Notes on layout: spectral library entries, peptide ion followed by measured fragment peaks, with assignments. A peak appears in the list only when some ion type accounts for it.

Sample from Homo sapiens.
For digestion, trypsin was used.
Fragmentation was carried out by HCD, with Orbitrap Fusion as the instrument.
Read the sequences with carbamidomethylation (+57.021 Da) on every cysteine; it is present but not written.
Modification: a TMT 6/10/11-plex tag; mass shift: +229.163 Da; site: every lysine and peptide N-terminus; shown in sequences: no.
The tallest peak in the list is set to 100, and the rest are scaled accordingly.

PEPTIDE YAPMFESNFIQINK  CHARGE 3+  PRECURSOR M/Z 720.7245
102.055;9.6 <imm. E>
120.081;68.8 <imm. F>
136.076;10.4 <imm. Y>
141.102;7.2 <AP-CO internal>
169.097;13.9 <AP internal>
202.082;6.3 <SN internal>
230.170;40.4 <intact tag>
242.150;9.1 <IQ internal>
277.118;11.8 <FE internal>
349.152;5.9 <SNF internal>
376.275;57.9 <y1>
464.270;30.2 <b2>
490.319;89.1 <y2>
603.403;63.7 <y3>
692.365;100.0 <b4>
714.435;28.4 <y4-NH3>
731.463;75.3 <y4>
811.437;8.2 <a5>
839.433;55.1 <b5>
844.545;29.3 <y5>
968.476;33.8 <b6>
1037.495;11.2 <b7-H2O>
1055.505;17.0 <b7>
1169.550;43.4 <b8>
1288.629;7.9 <a9>
1316.613;19.6 <b9>
Match probability: 99%

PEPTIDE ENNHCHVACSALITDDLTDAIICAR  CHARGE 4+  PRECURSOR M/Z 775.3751
110.071;10.2 <imm. H>
175.119;14.7 <y1>
215.139;7.6 <IT internal>
217.082;13.4 <TD internal>
230.170;10.8 <intact tag>
246.156;7.6 <y2>
288.118;6.6 <TDA internal>
332.109;21.3 <TDD internal>
389.160;7.9 <y3-NH3>
406.186;28.5 <y3>
445.192;11.2 <ITDD internal>
480.211;5.5 <b10^3+>
511.228;23.5 <b6^2+>
519.271;58.9 <y4>
560.762;19.4 <b7^2+>
596.279;20.5 <b8^2+>
632.355;43.4 <y5>
676.295;12.0 <b9^2+>
703.393;50.3 <y6>
710.807;26.0 <b10-H2O^2+>
719.813;16.8 <b10^2+>
724.358;7.2 <b4>
746.325;55.8 <b11-H2O^2+>
755.331;70.8 <b11^2+>
755.832;80.8 <b11^2+ 13C>
811.872;100.0 <b12^2+>
818.420;65.5 <y7>
868.415;28.0 <b13^2+>
884.391;6.8 <b5>
909.933;6.1 <b14-H2O^2+>
919.466;74.2 <y8>
1021.449;5.9 <b6>
1032.554;13.1 <y9>
1033.964;30.9 <b16^2+>
1034.464;43.8 <b16^2+ 13C>
1120.514;7.2 <b7>
1147.580;12.3 <y10>
1262.607;9.7 <y11>
1263.606;10.9 <y11 13C>
1345.647;7.9 <y12-H2O>
1363.649;15.8 <y12>
Match probability: 99%

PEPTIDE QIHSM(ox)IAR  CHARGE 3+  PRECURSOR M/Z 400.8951
110.071;100.0 <imm. H>
112.087;3.7 <imm. R-NH3>
158.092;5.6 <y1-NH3>
175.119;25.4 <y1>
229.129;8.4 <y2-NH3>
230.170;18.3 <intact tag>
246.156;9.3 <y2>
304.689;19.5 <b3^2+>
330.234;12.4 <a1>
339.200;5.6 <b4-H2O^2+>
342.213;2.9 <y3-NH3>
348.205;10.5 <b4^2+>
358.229;81.4 <b1>
359.237;15.0 <y3>
379.562;9.8 <p-CH4SO^3+>
421.723;2.7 <b5^2+>
442.277;22.1 <y4-CH4SO>
443.318;18.5 <a2>
471.313;70.2 <b2>
529.309;66.0 <y5-CH4SO>
593.307;9.8 <y5>
608.372;5.1 <b3>
666.369;8.1 <y6-CH4SO>
779.455;3.5 <y7-CH4SO>
Match probability: 99%

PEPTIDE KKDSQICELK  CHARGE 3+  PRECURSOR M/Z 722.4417
230.170;37.9 <intact tag>
376.276;26.1 <y1>
489.360;20.6 <y2>
530.360;100.0 <b3^2+>
573.878;6.3 <b4^2+>
587.430;5.8 <b1>
618.403;11.7 <y3>
637.906;31.5 <b5^2+>
694.450;20.0 <b6^2+>
716.439;21.1 <p-H2O^3+>
716.771;39.6 <p-NH3^3+>
774.465;7.1 <b7^2+>
778.434;32.9 <y4>
789.949;6.9 <y9^2+>
838.985;24.9 <b8^2+>
891.517;14.5 <y5>
895.526;11.9 <b9^2+>
1059.709;6.0 <b3>
1106.608;46.5 <y7>
Match probability: 99%